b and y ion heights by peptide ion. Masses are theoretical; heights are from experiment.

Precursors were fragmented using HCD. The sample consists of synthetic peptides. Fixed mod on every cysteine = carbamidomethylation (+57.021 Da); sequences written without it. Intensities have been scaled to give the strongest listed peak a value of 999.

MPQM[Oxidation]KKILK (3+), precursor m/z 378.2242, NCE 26
147.11 <123> = y1
260.20 <56> = y2
373.28 <16> = y3
452.79 <60> = y7^2+
501.31 <999> = y8^2+
629.47 <19> = y5
776.51 <66> = y6

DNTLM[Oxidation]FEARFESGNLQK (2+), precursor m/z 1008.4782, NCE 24
147.11 <181> = y1
275.17 <268> = y2
331.12 <87> = b3
388.26 <125> = y3
646.35 <316> = y6
786.88 <182> = y13^2+
814.85 <124> = b14^2+
843.42 <102> = y14^2+
871.40 <242> = b15^2+
893.94 <139> = y15^2+
922.46 <999> = y8
935.43 <198> = b16^2+
950.96 <861> = y16^2+
1094.49 <102> = b9
1149.60 <87> = y10
1278.64 <86> = y11
1370.60 <273> = b11
1425.71 <98> = y12
1457.64 <165> = b12
1741.79 <215> = b15
1869.84 <125> = b16

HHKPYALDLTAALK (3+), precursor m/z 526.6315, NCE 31
138.07 <71> = b2^2+
147.11 <519> = y1
202.11 <33> = b3^2+
250.64 <56> = b4^2+
260.20 <306> = y2
275.13 <529> = b2
308.71 <14> = y6^2+
331.23 <182> = y3
332.17 <261> = b5^2+
367.69 <639> = b6^2+
402.27 <201> = y4
403.22 <158> = b3
422.76 <30> = y8^2+
424.23 <497> = b7^2+
481.75 <474> = b8^2+
503.32 <480> = y5
538.29 <188> = b9^2+
588.34 <97> = y11^2+
588.81 <353> = b10^2+
616.40 <458> = y6
624.33 <380> = b11^2+
652.38 <149> = y12^2+
659.85 <336> = b12^2+
663.34 <91> = b5
720.91 <150> = y13^2+
731.43 <999> = y7
734.37 <170> = b6
844.51 <444> = y8
847.46 <37> = b7
915.55 <204> = y9
962.48 <44> = b8
1075.57 <15> = b9
1078.61 <54> = y10
1175.67 <217> = y11
1318.69 <24> = b12

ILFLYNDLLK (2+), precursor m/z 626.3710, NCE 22
147.11 <29> = y1
227.18 <532> = b2
260.20 <16> = y2
373.28 <11> = y3
374.24 <222> = b3
439.75 <6> = y7^2+
487.33 <67> = b4
488.31 <14> = y4
513.29 <303> = y8^2+
569.83 <68> = y9^2+
602.35 <67> = y5
650.39 <17> = b5
764.43 <2> = b6
765.41 <391> = y6
878.50 <283> = y7
992.55 <9> = b8
1025.57 <999> = y8
1105.63 <12> = b9
1138.65 <83> = y9

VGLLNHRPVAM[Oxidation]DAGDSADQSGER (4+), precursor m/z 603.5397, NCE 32
157.10 <23> = b2
175.12 <212> = y1
224.61 <15> = y4^2+
270.18 <84> = b3
288.64 <42> = y5^2+
304.16 <43> = y2
346.15 <58> = y6^2+
361.18 <474> = y3
381.67 <10> = y7^2+
383.27 <19> = b4
395.74 <15> = b7^2+
402.23 <38> = b11^3+
425.19 <7> = y8^2+
440.57 <118> = b12^3+
448.22 <999> = y4
464.25 <28> = b13^3+
483.25 <25> = b14^3+
493.80 <24> = b9^2+
497.31 <20> = b5
521.60 <21> = b15^3+
550.61 <52> = b16^3+
576.27 <559> = y5
602.83 <115> = b11^2+
634.37 <46> = b6
660.35 <678> = b12^2+
691.30 <738> = y6
695.87 <348> = b13^2+
724.38 <298> = b14^2+
762.34 <143> = y7
781.89 <672> = b15^2+
790.47 <89> = b7
825.41 <464> = b16^2+
849.37 <76> = y8
860.93 <115> = b17^2+
889.39 <13> = y17^2+
918.44 <151> = b18^2+
964.40 <17> = y9
982.47 <7> = b19^2+
986.59 <31> = b9
1021.42 <38> = y10
1057.63 <20> = b10
1092.46 <37> = y11

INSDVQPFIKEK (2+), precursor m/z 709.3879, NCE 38
147.11 <83> = y1
228.13 <538> = b2
276.16 <190> = y2
315.17 <83> = b3
404.25 <474> = y3
430.19 <188> = b4
517.33 <196> = y4
529.26 <20> = b5
664.40 <83> = y5
761.46 <999> = y6
889.51 <45> = y7
988.58 <111> = y8
1103.61 <85> = y9
1190.64 <156> = y10
1304.68 <50> = y11

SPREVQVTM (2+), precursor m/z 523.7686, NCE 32
150.06 <448> = y1
185.09 <11> = b2
235.62 <8> = b4^2+
251.11 <744> = y2
285.16 <24> = b5^2+
341.19 <22> = b3
349.19 <215> = b6^2+
350.17 <17> = y3
398.72 <59> = b7^2+
431.73 <18> = y7^2+
449.24 <176> = b8^2+
470.24 <56> = b4
569.30 <257> = b5
697.36 <999> = b6
796.43 <766> = b7
862.45 <15> = y7
897.48 <215> = b8

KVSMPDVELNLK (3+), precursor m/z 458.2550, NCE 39
147.11 <653> = y1
228.17 <252> = b2
244.17 <30> = y4^2+
260.20 <719> = y2
315.20 <286> = b3
374.24 <640> = y3
446.24 <999> = b4
487.32 <925> = y4
616.37 <860> = y5
658.32 <913> = b6
715.43 <272> = y6
757.39 <50> = b7
830.46 <156> = y7

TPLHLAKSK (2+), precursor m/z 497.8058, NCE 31
147.11 <252> = y1
199.11 <258> = b2
234.14 <328> = y2
312.19 <134> = b3
342.21 <392> = y6^2+
362.24 <103> = y3
398.76 <300> = y7^2+
433.28 <307> = y4
447.28 <999> = y8^2+
449.25 <219> = b4
546.36 <462> = y5
562.33 <151> = b5
633.37 <171> = b6
683.42 <700> = y6
761.47 <106> = b7
796.50 <370> = y7
848.50 <37> = b8
893.56 <66> = y8

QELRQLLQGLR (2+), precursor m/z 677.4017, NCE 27
175.12 <203> = y1
258.11 <28> = b2
345.22 <45> = y3
371.19 <9> = b3
441.26 <14> = b7^2+
473.28 <50> = y4
492.31 <20> = y8^2+
527.29 <47> = b4
533.80 <50> = b9^2+
548.85 <999> = y9^2+
586.37 <64> = y5
590.35 <14> = b10^2+
613.37 <11> = y10^2+
699.45 <50> = y6
768.44 <30> = b6
827.51 <83> = y7
881.52 <60> = b7
1009.58 <49> = b8
1066.60 <22> = b9
1179.68 <113> = b10

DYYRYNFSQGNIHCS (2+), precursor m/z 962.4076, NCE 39
266.08 <705> = y2
279.10 <263> = b2
403.14 <999> = y3
598.26 <205> = b4
761.33 <189> = b5
761.34 <189> = b12^2+
875.37 <354> = b6
1022.44 <283> = b7
1109.47 <233> = b8
1237.53 <166> = b9
1294.55 <168> = b10
1408.59 <529> = b11

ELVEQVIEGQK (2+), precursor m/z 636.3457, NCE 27
147.11 <90> = y1
243.13 <702> = b2
275.17 <34> = y2
332.19 <306> = y3
342.20 <149> = b3
401.23 <40> = y7^2+
461.24 <370> = y4
465.75 <30> = y8^2+
471.24 <50> = b4
515.28 <80> = y9^2+
574.32 <518> = y5
599.30 <73> = b5
673.39 <433> = y6
698.37 <62> = b6
801.45 <531> = y7
811.46 <26> = b7
930.49 <999> = y8
940.50 <17> = b8
1029.56 <626> = y9

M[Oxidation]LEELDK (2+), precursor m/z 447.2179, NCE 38
147.11 <779> = y1
261.13 <176> = b2
262.14 <999> = y2
375.22 <455> = y3
390.17 <106> = b3
504.27 <245> = y4
519.21 <17> = b4
633.31 <365> = y5
746.39 <132> = y6